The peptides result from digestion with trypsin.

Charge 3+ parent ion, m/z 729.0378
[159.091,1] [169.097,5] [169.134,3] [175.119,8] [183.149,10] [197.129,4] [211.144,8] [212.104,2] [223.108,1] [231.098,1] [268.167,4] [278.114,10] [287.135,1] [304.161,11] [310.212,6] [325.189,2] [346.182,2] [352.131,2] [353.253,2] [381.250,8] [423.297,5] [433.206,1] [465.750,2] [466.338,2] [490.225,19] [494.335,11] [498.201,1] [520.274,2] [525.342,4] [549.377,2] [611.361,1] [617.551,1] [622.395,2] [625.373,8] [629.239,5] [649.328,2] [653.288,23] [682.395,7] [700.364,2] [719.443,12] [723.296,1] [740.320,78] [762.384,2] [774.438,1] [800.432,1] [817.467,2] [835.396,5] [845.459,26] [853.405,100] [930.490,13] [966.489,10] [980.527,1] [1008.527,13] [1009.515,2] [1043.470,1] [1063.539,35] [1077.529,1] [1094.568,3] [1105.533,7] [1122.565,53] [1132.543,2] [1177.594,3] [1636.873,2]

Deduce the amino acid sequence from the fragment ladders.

Neutral mass 2184.092 Da (precursor m/z 729.0378, 3+).

Reading the y ions from the C-terminus, with water plus a proton (19.018) as the start:
y1 175.119: +156.101 = R
y2 304.161: +129.042 = E
y3 433.206: +129.045 = E
y4 490.225: +57.019 = G
y5 653.288: +163.063 = Y
y6 740.320: +87.032 = S
y7 853.405: +113.085 = L/I
y8 966.489: +113.084 = L/I
y9 1063.539: +97.050 = P
y10 1177.594: +114.055 = N
What remains between the final y ion and the whole peptide (MH+)? 1007.50 = a gap (residues unknown)

b fragments, read from the N-terminus, starting with one proton (1.007):
b2 169.097: +168.090 = tentatively A + P, order unknown
b3 268.167: +99.070 = V
b4 381.250: +113.083 = L/I
b5 494.335: +113.085 = L/I
b6 625.373: +131.038 = M
b7 682.395: +57.022 = G
b8 845.459: +163.064 = Y
b9 1008.527: +163.068 = Y
b10 1122.565: +114.038 = N

Reading, N- to C-terminus: <gap 168.090>VLLMGYYNPLLSYGEER (unresolved stretches are given as masses). Mass does not tell L from I, so L stands for either.

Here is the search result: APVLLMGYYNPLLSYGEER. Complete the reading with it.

AP weighs 168.090, for the gap of 168.090.
The peptide's calculated mass is 2184.093 Da.

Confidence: 0.99
Fragment matches: 853.41 y7, 740.32 y6, 1122.57 b10, 1063.54 y9, 845.46 b8, 653.29 y5, 490.23 y4, 1008.53 b9, 494.34 b5, 304.16 y2, 966.49 y8, 278.11 YN internal, 183.15 PL-CO internal, 381.25 b4, 175.12 y1, 625.37 b6, 211.14 PL internal, 1105.53 b10-NH3, 682.40 b7, 310.21 PVL internal, 169.10 b2, 835.40 y7-H2O, 423.30 PVLL internal, 268.17 b3, 197.13 PV internal, 1177.59 y10, 1094.57 a10, 169.13 PV-CO internal, 817.47 a8, 325.19 NPL internal, 466.34 a5, 212.10 NP internal, 353.25 a4, 352.13 MGY internal, 980.53 a9, 287.14 y2-NH3, 498.20 GYYN internal, 723.30 y6-NH3, 611.36 PVLLMG internal, 433.21 y3
Another precursor seems to contribute: VVM(ox)PNIYASNGLIHAVDGILVPPPPALK (4+, m/z 728.66): 346.18 b3, 525.34 y5, 622.40 y6, 719.44 y7